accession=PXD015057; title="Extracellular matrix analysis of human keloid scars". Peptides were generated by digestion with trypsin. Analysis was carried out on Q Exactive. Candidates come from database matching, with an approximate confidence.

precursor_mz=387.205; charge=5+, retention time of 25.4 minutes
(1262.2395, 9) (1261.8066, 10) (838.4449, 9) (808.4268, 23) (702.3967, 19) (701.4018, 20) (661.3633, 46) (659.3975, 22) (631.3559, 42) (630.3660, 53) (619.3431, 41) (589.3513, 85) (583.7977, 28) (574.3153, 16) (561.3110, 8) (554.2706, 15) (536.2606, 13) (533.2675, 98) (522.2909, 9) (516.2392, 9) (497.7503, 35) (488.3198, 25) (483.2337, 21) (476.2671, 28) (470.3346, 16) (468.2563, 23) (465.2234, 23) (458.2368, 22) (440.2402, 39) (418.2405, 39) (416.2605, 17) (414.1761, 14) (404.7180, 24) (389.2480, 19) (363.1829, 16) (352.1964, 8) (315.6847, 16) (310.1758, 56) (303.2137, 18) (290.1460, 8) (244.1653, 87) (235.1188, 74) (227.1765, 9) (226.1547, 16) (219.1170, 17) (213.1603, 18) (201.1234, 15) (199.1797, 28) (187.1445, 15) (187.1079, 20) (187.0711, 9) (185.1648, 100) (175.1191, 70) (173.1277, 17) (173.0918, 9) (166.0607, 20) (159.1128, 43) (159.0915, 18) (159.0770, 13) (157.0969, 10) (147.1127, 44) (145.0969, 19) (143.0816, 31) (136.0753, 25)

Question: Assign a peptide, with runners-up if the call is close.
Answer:
#1 VIPHFTATADAFKDDRK	99%

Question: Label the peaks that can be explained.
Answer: 147.1127 [y1], 185.1648 [a2], 213.1603 [b2], 303.2137 [y2], 404.7180 [y6²⁺], 418.2405 [y3], 440.2402 [y7²⁺], 483.2337 [PHFT internal], 497.7503 [y8²⁺], 516.2392 [y4-NH3], 533.2675 [y4], 554.2706 [PHFTA internal], 583.7977 [y10²⁺], 661.3633 [y5], 808.4268 [y6]

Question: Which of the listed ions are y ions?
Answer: y1, y2, y3, y4, y5, y6, y7, y8 and y10.

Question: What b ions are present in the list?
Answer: b2.

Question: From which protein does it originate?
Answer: Protein disulfide-isomerase A5 (PDIA5, Q14554), residues 432 to 448.

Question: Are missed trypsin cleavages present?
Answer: Cleavage was missed after K13 and R16, for a total of 2.